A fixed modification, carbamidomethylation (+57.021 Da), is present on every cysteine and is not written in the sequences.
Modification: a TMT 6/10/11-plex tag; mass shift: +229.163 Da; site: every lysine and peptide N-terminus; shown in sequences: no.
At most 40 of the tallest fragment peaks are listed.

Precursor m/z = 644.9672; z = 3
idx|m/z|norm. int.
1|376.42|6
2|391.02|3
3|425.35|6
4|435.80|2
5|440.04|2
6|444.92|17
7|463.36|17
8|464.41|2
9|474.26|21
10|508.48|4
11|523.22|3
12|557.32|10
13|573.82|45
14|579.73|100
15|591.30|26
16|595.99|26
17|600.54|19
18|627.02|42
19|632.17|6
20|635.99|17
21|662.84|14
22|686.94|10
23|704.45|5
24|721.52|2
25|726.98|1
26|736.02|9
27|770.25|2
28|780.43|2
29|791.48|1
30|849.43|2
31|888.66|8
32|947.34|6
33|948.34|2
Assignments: y1 (376.42) | y2 (463.36) | y3 (591.30) | y4 (704.45) | y5 (791.48) | y6 (888.66) | y6^2+ (444.92) | b10^2+ (736.02) | y6-18^2+ (435.80) | b5-98 (780.43) | b5-98^2+ (391.02) | b6-98 (947.34) | b6-98^2+ (474.26) | b9-18^2+ (662.84) | b10-98^2+ (686.94) | y2 13C (464.41) | b6-98 13C (948.34)
Match: QS[Phospho]HSES[Phospho]PSLQSK
Reliability: 65%
Runners-up: QSHS[Phospho]ES[Phospho]PSLQSK, 30%; QS[Phospho]HS[Phospho]ESPSLQSK, 5%
The fragments leave the site open.
Source protein: Serine/arginine repetitive matrix protein 2 (SRRM2, Q9UQ35) | Residues: 1078-1089 | Species: Homo sapiens | Observed mass: 1931.880 Da

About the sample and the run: Material from Homo sapiens was analysed. Experimental condition: strain: ALL-5 primary acute lymphoblastic leukemia cells; material: cells (G1 phase, elutriated); health: acute lymphoblastic leukemia; medium: Iscove's Modified Dulbecco's Medium with supplements; extract: phosphopeptide enriched (TiO2 and Fe-NTA). Digested with trypsin. What were the spectra measured on? Orbitrap Fusion Lumos. Fragment tolerance: 0.5 m/z.